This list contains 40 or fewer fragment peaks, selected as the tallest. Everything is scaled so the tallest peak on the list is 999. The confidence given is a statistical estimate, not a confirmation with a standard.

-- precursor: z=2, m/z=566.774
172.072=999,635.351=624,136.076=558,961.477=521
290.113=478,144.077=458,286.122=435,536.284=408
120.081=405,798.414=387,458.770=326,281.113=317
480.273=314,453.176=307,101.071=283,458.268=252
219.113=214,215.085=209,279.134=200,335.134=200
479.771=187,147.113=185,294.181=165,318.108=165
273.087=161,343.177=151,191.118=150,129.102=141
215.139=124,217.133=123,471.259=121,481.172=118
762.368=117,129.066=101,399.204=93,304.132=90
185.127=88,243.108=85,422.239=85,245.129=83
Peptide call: (carb)-QYYVNQFK (99%)
Modifications: carbamylation on the N-terminus; Molecular formula: C53H73N13O15; Calculated mass: 1131.5349 Da; Matched intensity: 55%; Organism: Homo sapiens; Observed mass: 1131.533 Da; Order not fixed by the main ion series: none
Fragment annotation: imm Q at 101.07; imm F at 120.08; y1-H2O+ at 129.10; imm Y at 136.08; a1+ at 144.08; y1+ at 147.11; b1+ at 172.07; int(NQ) at 243.11; y2+ at 294.18; b2-NH3+ at 318.11; b2+ at 335.13; y3+ at 422.24; b3-NH3+ at 481.17; y4+ at 536.28; y5+ at 635.35; y6+ at 798.41; y7+ at 961.48

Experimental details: The analysed material came from Homo sapiens. Recorded for this sample: material: cells; strain: 143B.TK- and its rho0 derivative (mixed); method: SILAC labelling, Q Exactive; silac mix: rho0 cells versus parental 143B.TK- cells. The proteins had been digested by trypsin. For these spectra the fragmentation method was HCD.